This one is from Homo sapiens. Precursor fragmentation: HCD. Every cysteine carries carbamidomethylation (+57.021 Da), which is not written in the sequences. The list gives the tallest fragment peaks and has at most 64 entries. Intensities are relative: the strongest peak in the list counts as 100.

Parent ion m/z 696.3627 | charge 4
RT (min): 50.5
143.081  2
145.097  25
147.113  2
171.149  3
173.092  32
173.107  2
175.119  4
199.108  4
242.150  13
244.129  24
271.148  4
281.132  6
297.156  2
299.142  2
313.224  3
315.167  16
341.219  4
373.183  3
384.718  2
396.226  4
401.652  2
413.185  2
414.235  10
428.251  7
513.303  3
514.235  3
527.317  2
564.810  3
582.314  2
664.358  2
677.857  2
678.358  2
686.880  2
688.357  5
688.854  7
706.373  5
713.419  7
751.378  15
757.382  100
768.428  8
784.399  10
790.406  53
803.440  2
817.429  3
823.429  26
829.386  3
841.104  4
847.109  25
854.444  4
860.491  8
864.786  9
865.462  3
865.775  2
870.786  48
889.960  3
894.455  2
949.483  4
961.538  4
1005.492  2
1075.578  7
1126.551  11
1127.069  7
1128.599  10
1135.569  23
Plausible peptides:
* TAAAVVPEQHASVAGQHPLDWLLTDR 90%
PTMs: none
Precursor mass error: +0.7 ppm
Matched intensity: 74%
Bonds covered: 10 of 25
Source protein: BMP/retinoic acid-inducible neural-specific protein 2 (BRINP2, Q9C0B6)
Location: 37-62
Organism: Homo sapiens
Measured neutral mass: 2781.422 Da
What each peak is: 143.08 internal AA | 145.10 a2 | 173.09 b2 | 175.12 y1 | 242.15 internal AAV | 244.13 b3 | 297.16 b4-H2O | 315.17 b4 | 341.22 internal AAVV | 373.18 y3-H2O | 396.23 b5-H2O | 414.24 b5 | 513.30 b6 | 564.81 y9++ | 688.36 y11-H2O++ | 688.85 y11-NH3++ | 757.38 y20+++ | 790.41 y21+++ | 803.44 y6 | 823.43 y22+++ | 847.11 y23+++ | 854.44 y15++ | 870.79 y24+++ | 889.96 y16++ | 949.48 y17-H2O++ | 1128.60 y9 | 1135.57 y20++